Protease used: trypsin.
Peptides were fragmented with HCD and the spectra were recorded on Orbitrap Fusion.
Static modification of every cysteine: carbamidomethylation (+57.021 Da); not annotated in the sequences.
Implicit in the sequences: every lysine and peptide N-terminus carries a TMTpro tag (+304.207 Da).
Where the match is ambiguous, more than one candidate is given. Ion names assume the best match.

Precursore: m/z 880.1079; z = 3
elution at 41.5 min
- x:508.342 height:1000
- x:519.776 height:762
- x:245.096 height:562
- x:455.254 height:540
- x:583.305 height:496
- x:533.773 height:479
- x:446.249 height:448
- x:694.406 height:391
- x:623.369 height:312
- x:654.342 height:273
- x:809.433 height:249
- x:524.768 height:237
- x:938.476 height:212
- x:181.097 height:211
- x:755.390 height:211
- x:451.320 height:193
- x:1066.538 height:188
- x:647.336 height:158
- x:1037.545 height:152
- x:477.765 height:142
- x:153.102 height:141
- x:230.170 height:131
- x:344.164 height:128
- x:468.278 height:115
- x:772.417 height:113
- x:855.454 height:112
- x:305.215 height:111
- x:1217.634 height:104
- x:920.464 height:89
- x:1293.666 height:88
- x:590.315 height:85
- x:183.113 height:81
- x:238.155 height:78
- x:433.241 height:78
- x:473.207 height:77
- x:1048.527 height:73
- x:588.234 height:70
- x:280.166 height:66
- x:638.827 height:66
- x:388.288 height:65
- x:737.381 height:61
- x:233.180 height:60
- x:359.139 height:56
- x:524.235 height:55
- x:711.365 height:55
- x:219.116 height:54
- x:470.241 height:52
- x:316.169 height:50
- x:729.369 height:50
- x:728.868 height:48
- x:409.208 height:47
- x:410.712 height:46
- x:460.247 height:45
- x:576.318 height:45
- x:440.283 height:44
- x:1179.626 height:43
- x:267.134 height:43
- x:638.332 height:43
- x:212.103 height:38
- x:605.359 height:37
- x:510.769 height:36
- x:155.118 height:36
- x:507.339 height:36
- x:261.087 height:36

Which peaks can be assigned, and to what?
451.320 (y(1)), 508.342 (y(2)), 623.369 (y(3)), 694.406 (y(4)), 809.433 (y(5)), 938.476 (y(6)), 1037.545 (y(7)), 468.278 (b(1)), 583.305 (b(2)), 654.342 (b(3)), 755.390 (b(4)), 605.359 (y(3)-H2O), 920.464 (y(6)-H2O), 1217.634 (y(9)-CH4SO), 737.381 (b(4)-H2O), 1066.538 (b(7)-CH4SO), 1179.626 (b(8)-CH4SO), 1293.666 (b(9)-CH4SO), 440.283 (a(1)), 344.164 (internal PM(+15.99)V), 359.139 (internal NPM(+15.99)), 473.207 (internal PM(+15.99)VE), 588.234 (internal PM(+15.99)VED), 305.215 (tag ion)

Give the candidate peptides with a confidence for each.
YDATM(+15.99)VEINPM(+15.99)VEDADGK (90%)